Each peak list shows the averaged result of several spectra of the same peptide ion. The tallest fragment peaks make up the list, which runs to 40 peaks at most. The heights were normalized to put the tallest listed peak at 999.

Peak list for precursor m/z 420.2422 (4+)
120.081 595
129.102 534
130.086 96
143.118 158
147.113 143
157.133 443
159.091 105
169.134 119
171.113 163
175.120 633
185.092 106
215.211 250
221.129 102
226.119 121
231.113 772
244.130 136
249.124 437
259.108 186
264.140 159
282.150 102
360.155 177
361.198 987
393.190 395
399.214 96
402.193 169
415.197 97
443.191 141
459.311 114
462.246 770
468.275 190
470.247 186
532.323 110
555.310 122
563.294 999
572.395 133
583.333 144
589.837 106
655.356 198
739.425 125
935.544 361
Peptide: IAALMDKPVK(+27.99)LASHR
Estimated confidence: high, 99%
Modified residues: formylation on K10
Elemental formula: C74H128N22O20S
Calculated mass: 1676.9396 Da
Cleavages seen: 9 of 14
Source protein: Uridine phosphorylase (udp, P12758)
Species: Escherichia coli
Explained peaks:
y1: 175.120
y3: 399.214
y4: 470.247
y5: 583.333
y6: 739.425
y8: 935.544
y8++: 468.275
y9++: 532.323
y10++: 589.837
y11++: 655.356
a2: 157.133
internal LMD: 360.155

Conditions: The sample was sourced from Escherichia coli. Spectra were acquired by HCD fragmentation.